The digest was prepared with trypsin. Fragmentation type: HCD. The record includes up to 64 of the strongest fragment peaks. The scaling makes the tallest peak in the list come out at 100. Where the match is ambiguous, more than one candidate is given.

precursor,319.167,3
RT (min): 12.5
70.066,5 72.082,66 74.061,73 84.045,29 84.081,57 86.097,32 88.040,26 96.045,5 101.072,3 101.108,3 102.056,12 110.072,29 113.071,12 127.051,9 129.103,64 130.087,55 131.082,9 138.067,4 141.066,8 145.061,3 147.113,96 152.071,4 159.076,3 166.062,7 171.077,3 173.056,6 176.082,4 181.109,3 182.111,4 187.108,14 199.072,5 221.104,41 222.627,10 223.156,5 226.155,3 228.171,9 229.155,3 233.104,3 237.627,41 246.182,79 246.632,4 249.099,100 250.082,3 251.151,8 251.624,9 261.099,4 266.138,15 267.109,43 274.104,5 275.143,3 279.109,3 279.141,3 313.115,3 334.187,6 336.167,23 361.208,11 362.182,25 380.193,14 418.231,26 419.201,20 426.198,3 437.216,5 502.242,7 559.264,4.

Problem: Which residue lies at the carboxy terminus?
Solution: The residue is lysine (K).

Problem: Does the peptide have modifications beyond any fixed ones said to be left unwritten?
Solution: No reportable modification.

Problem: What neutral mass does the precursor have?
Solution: 954.479 Da. Working: subtract the proton mass 1.00728 from the m/z, then multiply by 3.

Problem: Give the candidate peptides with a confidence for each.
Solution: EHLGTGDVK, very high, 99%

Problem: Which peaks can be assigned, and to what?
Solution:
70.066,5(?) 72.082,66(imm(V)) 74.061,73(y1^2+) 84.045,29(imm(E-18)) 84.081,57(imm(K-17)) 86.097,32(imm(L/I)) 88.040,26(imm(D)) 96.045,5(?) 101.072,3(?) 101.108,3(imm(K)) 102.056,12(a1) 110.072,29(imm(H)) 113.071,12(?) 127.051,9(?) 129.103,64(y1-18) 130.087,55(y1-17) 131.082,9(int. GT-28) 138.067,4(?) 141.066,8(int. GT-18) 145.061,3(int. GD-28) 147.113,96(y1) 152.071,4(?) 159.076,3(int. GT) 166.062,7(?) 171.077,3(?) 173.056,6(int. GD) 176.082,4(?) 181.109,3(y3^2+) 182.111,4(?) 187.108,14(?) 199.072,5(?) 221.104,41(?) 222.627,10(?) 223.156,5(int. HL-28) 226.155,3(?) 228.171,9(y2-18) 229.155,3(y2-17) 233.104,3(?) 237.627,41(?) 246.182,79(y2) 246.632,4(?) 249.099,100(b2-18) 250.082,3(?) 251.151,8(int. HL) 251.624,9(?) 261.099,4(?) 266.138,15(?) 267.109,43(b2) 274.104,5(int. TGD) 275.143,3(?) 279.109,3(?) 279.141,3(?) 313.115,3(?) 334.187,6(?) 336.167,23(?) 361.208,11(y3) 362.182,25(b3-18) 380.193,14(b3) 418.231,26(y4) 419.201,20(b4-18) 426.198,3(?) 437.216,5(b4) 502.242,7(?) 559.264,4(?).

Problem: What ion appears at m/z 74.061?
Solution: Peak m/z 74.061 -> y1^2+: the last residue (K), charge 2+.

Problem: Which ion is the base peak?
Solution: What appears at m/z 249.099 is b2-18, namely the first 2 residues (EH), charge 1+ after loss of water.

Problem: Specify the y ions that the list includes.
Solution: y1, y2, y3 and y4.

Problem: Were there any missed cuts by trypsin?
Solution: Count: 0.